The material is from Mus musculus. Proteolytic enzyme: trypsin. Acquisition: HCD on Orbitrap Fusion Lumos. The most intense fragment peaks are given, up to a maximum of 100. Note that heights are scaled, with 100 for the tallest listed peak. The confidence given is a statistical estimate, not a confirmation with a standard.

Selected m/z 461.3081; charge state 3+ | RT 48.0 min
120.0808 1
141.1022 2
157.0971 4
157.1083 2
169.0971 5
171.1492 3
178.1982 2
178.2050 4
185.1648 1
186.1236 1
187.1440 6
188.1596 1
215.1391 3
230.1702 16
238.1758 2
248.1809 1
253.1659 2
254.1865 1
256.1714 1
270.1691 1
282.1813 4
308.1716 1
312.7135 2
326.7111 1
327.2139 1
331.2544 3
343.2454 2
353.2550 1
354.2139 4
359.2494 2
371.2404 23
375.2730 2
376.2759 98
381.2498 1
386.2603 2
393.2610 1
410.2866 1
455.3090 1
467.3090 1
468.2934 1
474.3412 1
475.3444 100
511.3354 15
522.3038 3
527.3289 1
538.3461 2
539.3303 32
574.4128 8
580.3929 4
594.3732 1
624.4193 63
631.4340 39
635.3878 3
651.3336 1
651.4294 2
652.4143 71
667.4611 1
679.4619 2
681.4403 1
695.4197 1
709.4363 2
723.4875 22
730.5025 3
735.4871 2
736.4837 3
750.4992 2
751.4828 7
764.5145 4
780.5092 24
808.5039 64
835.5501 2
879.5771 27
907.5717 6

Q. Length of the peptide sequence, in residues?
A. 11 amino acid residues.

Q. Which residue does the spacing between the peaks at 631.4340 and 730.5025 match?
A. The spacing of 99.0685 matches valine (V), whose residue mass is 99.0684.

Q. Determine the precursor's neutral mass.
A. The m/z less the proton mass (1.00728), all multiplied by 3, is 1380.902 Da.

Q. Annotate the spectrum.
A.
y1 376.2759
y2 475.3444
y2²⁺ 238.1758
y3 574.4128
y4 631.4340
y5 730.5025
b2 215.1391
b3 371.2404
b3²⁺ 186.1236
b4 468.2934
b5 539.3303
b5²⁺ 270.1691
b6 652.4143
b6²⁺ 326.7111
b7 751.4828
b8 808.5039
b9 907.5717
y1-NH3 359.2494
b3-NH3 354.2139
b5-NH3 522.3038
b6-NH3 635.3878
a2 187.1440
a3 343.2454
a5 511.3354
a6 624.4193
a7 723.4875
a8 780.5092
a9 879.5771
parent-H2O³⁺ 455.3090
PA-CO internal 141.1022
VG internal 157.0971
PA internal 169.0971
PAL internal 282.1813
PALV internal 381.2498
intact tag 230.1702

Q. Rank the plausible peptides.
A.
  TLRPALVGVVK[TMT6plex], probability 0.99

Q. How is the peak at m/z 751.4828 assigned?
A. The peak at m/z 751.4828 is assigned to b7, which represents the first 7 residues (TLRPALV), charge 1+.

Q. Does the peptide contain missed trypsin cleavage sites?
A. No.

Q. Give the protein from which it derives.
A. GrpE protein homolog 1, mitochondrial (Grpel1, Q99LP6), residues 205 to 215.